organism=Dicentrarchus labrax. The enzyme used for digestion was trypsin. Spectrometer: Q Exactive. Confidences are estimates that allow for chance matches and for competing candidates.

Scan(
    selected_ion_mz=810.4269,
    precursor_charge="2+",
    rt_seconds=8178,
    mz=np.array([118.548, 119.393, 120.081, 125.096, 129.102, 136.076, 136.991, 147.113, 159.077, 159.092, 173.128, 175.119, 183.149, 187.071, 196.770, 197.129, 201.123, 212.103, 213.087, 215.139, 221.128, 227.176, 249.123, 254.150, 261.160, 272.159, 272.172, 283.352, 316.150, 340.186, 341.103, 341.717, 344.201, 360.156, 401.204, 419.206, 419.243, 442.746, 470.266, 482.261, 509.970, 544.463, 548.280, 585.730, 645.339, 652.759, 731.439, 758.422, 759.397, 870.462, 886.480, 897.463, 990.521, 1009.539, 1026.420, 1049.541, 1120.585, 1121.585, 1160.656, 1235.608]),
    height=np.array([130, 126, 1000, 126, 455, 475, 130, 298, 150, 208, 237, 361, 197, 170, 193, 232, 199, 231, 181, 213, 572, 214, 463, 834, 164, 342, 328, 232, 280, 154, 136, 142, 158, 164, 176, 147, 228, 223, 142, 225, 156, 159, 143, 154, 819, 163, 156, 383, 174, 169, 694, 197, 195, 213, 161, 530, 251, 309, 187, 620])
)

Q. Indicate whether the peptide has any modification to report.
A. No reportable modification.

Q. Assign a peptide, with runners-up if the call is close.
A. {"ASLLDAYQLPEIMR": "confident"}

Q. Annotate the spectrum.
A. 254.150 (b3-H2O), 645.339 (y5), 886.480 (y7), 1235.608 (y10), 1049.541 (y8), 136.076 (Imm-Y), 758.422 (y6), 175.119 (y1), 272.159 (b3), 1121.585 (y9 iso1), 1120.585 (y9), 419.243 (y3), 482.261 (b5-H2O), 340.186 (internal LPE), 159.077 (b2)

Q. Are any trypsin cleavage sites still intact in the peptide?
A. No, none.